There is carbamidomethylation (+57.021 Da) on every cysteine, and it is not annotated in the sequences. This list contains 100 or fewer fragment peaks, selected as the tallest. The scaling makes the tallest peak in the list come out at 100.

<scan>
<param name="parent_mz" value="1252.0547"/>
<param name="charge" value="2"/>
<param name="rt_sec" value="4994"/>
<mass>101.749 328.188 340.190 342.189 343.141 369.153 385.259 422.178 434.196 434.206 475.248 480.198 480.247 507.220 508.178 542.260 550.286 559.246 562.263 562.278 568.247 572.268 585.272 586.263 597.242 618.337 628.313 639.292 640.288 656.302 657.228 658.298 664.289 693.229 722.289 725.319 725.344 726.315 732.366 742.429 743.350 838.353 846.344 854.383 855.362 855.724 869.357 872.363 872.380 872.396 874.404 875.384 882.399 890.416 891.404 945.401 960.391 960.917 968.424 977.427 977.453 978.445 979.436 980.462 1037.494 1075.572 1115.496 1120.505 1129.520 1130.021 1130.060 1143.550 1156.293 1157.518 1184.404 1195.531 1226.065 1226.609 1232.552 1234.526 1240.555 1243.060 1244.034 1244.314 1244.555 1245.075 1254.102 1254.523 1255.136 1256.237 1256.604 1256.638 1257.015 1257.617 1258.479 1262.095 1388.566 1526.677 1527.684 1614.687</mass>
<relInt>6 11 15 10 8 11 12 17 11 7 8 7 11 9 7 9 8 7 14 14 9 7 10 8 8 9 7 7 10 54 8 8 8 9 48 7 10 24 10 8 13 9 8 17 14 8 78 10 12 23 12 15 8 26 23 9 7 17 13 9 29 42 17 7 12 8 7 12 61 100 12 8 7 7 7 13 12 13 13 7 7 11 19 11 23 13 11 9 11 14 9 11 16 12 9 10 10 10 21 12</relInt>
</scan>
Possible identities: {"NMPIEASFSPDAQFVFCGASDGR": "99%"}
Elemental formula: C108H159N29O36S2 | Calculated mass: 2502.0944 Da | Precursor error: +0.2 ppm | Explained intensity: 41% | Cleavages seen: 13 of 22
Interpreted peaks: 340.190 int PIE, 343.141 b3, 434.196 y4, 562.263 y6, 568.247 b5-NH3, 585.272 b5, 628.313 a6, 639.292 b6-NH3, 656.302 b6, 722.289 y7, 725.319 b7-H2O, 726.315 b7-NH3, 743.350 b7, 869.357 y8, 872.380 y16-NH3++, 872.396 b8-H2O, 890.416 b8, 968.424 y9, 977.427 b9, 1115.496 y10, 1120.505 y21-H2O++, 1129.520 y21++, 1130.021 y21++ iso1, 1243.060 p-H2O++, 1526.677 y14

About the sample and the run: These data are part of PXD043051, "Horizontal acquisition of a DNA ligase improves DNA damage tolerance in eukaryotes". The material is from Adineta vaga. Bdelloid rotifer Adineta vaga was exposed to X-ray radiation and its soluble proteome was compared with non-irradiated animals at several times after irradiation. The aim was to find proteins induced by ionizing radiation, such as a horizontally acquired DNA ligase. Peptides were produced with trypsin as the protease. Note that the instrument was timsTOF Pro.